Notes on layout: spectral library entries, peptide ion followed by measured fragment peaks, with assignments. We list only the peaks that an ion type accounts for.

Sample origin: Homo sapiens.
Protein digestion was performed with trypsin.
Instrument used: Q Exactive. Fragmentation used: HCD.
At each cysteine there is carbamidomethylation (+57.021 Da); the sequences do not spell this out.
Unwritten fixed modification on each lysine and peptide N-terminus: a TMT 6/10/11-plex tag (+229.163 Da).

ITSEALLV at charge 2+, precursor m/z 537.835
BEGIN PEAKS
230.170; 14 = tag ion
231.171; 9 = y2
315.260; 7 = a1
343.255; 14 = b1
444.302; 9 = b2
503.340; 2 = a3
513.324; 4 = b3-18
531.334; 10 = b3
632.383; 14 = a4
642.366; 5 = b4-18
660.377; 78 = b4
703.419; 12 = a5
713.405; 2 = b5-18
731.414; 100 = b5
816.503; 7 = a6
844.499; 21 = b6
END PEAKS
Certainty: 0.99